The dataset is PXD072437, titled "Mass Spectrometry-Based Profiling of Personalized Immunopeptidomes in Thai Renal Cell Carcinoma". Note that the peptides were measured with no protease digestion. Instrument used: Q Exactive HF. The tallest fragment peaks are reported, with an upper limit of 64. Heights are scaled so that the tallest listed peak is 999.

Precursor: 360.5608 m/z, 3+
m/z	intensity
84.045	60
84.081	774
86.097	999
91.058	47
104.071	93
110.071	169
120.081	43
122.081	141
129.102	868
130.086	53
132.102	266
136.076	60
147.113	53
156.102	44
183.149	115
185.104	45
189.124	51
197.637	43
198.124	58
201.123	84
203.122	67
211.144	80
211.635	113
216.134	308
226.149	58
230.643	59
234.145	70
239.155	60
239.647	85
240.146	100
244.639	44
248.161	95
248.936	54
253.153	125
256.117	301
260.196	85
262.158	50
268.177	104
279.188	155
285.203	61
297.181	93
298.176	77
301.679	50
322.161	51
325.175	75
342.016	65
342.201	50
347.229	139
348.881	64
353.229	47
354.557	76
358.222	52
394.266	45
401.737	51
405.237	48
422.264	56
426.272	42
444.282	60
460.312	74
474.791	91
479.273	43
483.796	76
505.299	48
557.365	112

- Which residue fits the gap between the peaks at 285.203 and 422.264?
  Here the gap is 137.061, a match for histidine (H) with its residue mass of 137.059.

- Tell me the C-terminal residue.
  Leucine or isoleucine [L/I].

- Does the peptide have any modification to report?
  No.

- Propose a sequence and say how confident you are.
  KRHTPLSKL
Conf.: confident, 99%

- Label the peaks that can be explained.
  132.102 (y1), 260.196 (y2), 347.229 (y3), 460.312 (y4), 557.365 (y5), 279.188 (y5 2+), 285.203 (b2), 422.264 (b3), 211.635 (b3 2+), 262.158 (b4 2+), 474.791 (b8 2+), 268.177 (b2-NH3), 405.237 (b3-NH3), 203.122 (b3-NH3 2+), 505.299 (b4-H2O), 253.153 (b4-H2O 2+), 301.679 (b5-H2O 2+), 358.222 (b6-H2O 2+), 401.737 (b7-H2O 2+), 394.266 (a3), 354.557 (prec-H2O 3+), 298.176 (int. PLS), 426.272 (int. PLSK), 84.081 (Imm-K-NH3), 86.097 (Imm-L/I), 110.071 (Imm-H)